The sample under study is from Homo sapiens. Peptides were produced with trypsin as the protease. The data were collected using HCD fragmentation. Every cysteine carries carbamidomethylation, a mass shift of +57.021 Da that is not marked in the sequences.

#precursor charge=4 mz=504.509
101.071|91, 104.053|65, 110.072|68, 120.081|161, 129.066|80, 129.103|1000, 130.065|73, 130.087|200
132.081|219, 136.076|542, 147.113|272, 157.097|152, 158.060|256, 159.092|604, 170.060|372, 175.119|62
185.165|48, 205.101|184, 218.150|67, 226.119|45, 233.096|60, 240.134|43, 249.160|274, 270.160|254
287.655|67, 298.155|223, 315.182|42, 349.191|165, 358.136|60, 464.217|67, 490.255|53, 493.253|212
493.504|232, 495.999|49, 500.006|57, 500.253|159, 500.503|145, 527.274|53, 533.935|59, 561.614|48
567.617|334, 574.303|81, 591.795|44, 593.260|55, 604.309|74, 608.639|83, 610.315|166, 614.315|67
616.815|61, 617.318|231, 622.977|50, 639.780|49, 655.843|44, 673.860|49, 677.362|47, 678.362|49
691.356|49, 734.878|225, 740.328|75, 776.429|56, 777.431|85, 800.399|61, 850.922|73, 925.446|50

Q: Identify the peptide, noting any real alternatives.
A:
1. WKTMSAKEKGKFEDMAK - very high, 99%

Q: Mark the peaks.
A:
104.05,imm(M)
120.08,imm(F)
129.10,y1-H2O
130.09,y1-NH3
147.11,y1
159.09,imm(W)
218.15,y2
298.16,b2-NH3
315.18,b2
349.19,y3
464.22,y4
490.26,y13+++
500.01,parent-H2O++++
500.25,parent-NH3++++
500.50,parent-NH3++++ M+1
527.27,y9++
533.94,y14+++
567.62,y15+++
574.30,b10++
591.80,y10++
593.26,y5
610.32,y16+++
655.84,y11++
691.36,y12++
734.88,y13++
740.33,y6
800.40,y14++
850.92,y15++
925.45,y8